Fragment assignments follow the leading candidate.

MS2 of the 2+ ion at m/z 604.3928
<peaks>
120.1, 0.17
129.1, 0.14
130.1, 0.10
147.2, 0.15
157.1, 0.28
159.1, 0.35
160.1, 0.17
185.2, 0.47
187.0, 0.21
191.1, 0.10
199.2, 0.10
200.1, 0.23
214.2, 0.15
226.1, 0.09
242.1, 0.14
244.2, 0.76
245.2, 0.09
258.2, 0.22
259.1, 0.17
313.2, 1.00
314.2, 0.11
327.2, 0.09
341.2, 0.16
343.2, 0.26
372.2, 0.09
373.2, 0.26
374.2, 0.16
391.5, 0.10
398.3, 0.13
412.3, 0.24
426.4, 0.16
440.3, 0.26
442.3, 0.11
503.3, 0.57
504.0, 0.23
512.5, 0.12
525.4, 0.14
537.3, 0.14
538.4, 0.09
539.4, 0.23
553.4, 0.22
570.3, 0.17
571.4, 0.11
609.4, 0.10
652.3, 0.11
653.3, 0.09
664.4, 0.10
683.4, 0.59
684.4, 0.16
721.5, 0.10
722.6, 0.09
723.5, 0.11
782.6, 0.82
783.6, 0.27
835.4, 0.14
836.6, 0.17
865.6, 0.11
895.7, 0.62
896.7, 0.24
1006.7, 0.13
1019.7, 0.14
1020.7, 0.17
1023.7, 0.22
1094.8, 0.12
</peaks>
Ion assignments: 147.2: y1 +K; 244.2: y2 +P; 343.2: y3 +V; 442.3: y4 +V; 570.3: y5 +Q; 683.4: y6 +L; 782.6: y7 +V; 895.7: y8 +I; 1023.7: y9 +Q; 512.5: y9++; 1094.8: y10 +A; 185.2: b2 +IA; 313.2: b3 +Q; 426.4: b4 +I; 525.4: b5 +V; 865.6: b8 +LQV; 129.1: y1-H2O; 226.1: y2-H2O; 553.4: y5-NH3; 1006.7: y9-NH3; 157.1: a2; 398.3: a4; 684.4: y6 13C; 783.6: y7 13C; 896.7: y8 13C
Rank 1: IAQIVLQVVPK, near certain
PTMs: none
Calculated mass: 1206.7700 Da
Bonds covered: 10 of 10
Protein match: dUTP diphosphatase (Ccel_0177, B8I4L1)
Position in protein: 130-140
Taxon: Ruminiclostridium cellulolyticum
Precursor neutral mass: 1206.771 Da

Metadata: Conditions of this sample: organism: Ruminiclostridium cellulolyticum + Desulfovibrio vulgaris + Methanospirillum hungatei + Methanosaeta concilii; strain: H10 + Hildenborough + JF-1 + GP6; material: cells (quad-culture cell pellet); medium: modified VM medium with 10 g/L cellulose. The digestion used trypsin. How were the spectra acquired? On LTQ Orbitrap Elite, using HCD. The fragment scans are low resolution (about ±0.5 m/z).